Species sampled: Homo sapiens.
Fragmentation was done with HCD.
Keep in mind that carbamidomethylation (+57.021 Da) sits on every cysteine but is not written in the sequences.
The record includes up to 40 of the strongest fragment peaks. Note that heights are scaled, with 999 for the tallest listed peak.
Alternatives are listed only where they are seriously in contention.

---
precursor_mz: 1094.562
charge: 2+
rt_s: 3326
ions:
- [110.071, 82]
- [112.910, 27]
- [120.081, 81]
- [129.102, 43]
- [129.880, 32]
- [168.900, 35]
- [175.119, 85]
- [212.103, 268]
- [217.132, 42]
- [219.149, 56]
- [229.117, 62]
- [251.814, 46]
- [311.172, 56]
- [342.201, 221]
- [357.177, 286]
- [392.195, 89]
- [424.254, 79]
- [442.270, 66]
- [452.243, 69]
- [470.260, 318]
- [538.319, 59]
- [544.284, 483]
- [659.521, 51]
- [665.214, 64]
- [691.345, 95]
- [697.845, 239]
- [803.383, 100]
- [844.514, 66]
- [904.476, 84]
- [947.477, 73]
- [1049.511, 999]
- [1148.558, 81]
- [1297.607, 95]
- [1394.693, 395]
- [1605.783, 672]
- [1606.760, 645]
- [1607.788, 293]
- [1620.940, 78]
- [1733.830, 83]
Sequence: LDLIGAPNPTFPNFFPNSAR
Confidence: confident
PTMs: none; Elemental formula: C102H150N26O28; Calculated monoisotopic mass: 2187.1113 Da; Share of listed intensity explained: 59%; Backbone bonds with an ion: 10 of 19; From protein: Glutaminyl-peptide cyclotransferase (QPCT, Q16769); Neutral mass: 2187.109 Da
Fragment matches: immonium F 120.081; y1 175.119; PN internal 212.103; b2 229.117; b3 342.201; FFP internal 392.195; y5 544.284; y6 691.345; y12^2 697.845; y14^2 803.383; y9 1049.511; y11 1297.607; y12 1394.693; y14 1605.783; y16 1733.830